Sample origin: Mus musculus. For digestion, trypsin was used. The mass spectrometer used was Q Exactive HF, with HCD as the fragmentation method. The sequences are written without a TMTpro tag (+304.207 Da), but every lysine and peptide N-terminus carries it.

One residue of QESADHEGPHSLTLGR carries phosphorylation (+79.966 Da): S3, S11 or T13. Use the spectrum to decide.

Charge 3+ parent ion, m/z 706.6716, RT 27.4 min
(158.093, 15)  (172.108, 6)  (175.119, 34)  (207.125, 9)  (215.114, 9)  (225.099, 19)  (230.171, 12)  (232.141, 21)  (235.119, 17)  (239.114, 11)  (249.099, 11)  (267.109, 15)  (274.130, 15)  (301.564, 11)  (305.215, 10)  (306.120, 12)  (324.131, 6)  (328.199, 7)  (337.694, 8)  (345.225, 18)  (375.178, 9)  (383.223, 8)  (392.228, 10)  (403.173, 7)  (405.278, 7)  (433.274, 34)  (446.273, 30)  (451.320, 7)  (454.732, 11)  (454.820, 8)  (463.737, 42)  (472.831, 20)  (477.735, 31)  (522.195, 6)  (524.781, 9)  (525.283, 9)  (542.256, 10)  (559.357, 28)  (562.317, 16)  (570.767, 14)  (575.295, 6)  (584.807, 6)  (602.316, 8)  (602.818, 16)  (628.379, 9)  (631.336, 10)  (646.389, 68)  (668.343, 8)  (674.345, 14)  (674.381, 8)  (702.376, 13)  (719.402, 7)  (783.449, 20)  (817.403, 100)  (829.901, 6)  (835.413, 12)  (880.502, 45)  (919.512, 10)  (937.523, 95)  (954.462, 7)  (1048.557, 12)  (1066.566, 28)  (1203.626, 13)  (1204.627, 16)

The modification must be on S3, not on S11, to fit y6 at 646.389, y8 at 880.502 and y9 at 937.523. y6 at 646.389, y8 at 880.502 and y9 at 937.523 can be matched with the modification on S3, but not with it on T13. Assigned site S3: QES[Phospho]ADHEGPHSLTLGR.

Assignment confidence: confident
Identified fragments: 158.093: y1-NH3 | 175.119: y1 | 207.125: int(PH-CO) | 215.114: y2-NH3 | 225.099: int(HS) | 232.141: y2 | 235.119: int(PH) | 239.114: int(HE-CO) | 249.099: int(HE-H2O) | 267.109: int(HE) | 305.215: cleaved tag | 324.131: int(ADH) | 328.199: y3-NH3 | 345.225: y3 | 383.223: y7-H2O^2 | 392.228: y7^2 | 405.278: a1 | 433.274: b1 | 446.273: y4 | 477.735: b6-H3PO4^2 | 524.781: y10-H2O^2 | 525.283: y10-H2O^2 M+1 | 542.256: b7-H3PO4^2 | 559.357: y5 | 562.317: b2 | 570.767: b8-H3PO4^2 | 602.316: y11^2 | 628.379: y6-H2O | 631.336: b3-H3PO4 | 646.389: y6 | 702.376: b4-H3PO4 | 783.449: y7 | 817.403: b5-H3PO4 | 880.502: y8 | 919.512: y9-H2O | 937.523: y9 | 954.462: b6-H3PO4 | 1048.557: y10-H2O | 1066.566: y10 | 1203.626: y11 | 1204.627: y11 M+1